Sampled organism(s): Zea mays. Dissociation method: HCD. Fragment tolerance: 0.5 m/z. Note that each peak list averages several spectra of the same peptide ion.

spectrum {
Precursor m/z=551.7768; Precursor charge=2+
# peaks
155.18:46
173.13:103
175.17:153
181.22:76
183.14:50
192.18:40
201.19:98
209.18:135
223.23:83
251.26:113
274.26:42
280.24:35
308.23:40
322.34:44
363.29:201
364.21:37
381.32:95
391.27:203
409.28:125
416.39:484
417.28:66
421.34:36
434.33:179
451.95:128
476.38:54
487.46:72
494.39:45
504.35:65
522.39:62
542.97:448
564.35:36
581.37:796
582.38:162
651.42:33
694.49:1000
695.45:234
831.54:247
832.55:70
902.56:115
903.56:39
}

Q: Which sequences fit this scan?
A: EAAHLFC[+57.0215]VR [0.99]

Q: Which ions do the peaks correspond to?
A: a2 (173.13), y1 (175.17), b2-H2O (183.14), b2 (201.19), y2 (274.26), a4 (381.32), b4-H2O (391.27), b4 (409.28), y6++ or y3-H2O (416.39), y3 (434.33), y7++ (451.95), y8++ (487.46), a5 (494.39), b5-H2O (504.35), b5 (522.39), precursor-H2O++ (542.97), y4-NH3 (564.35), y4 (581.37), y4 isotope (582.38), b6-H2O (651.42), y5 (694.49), y5 isotope (695.45), y6 (831.54), y6 isotope (832.55), y7 (902.56), y7 isotope (903.56)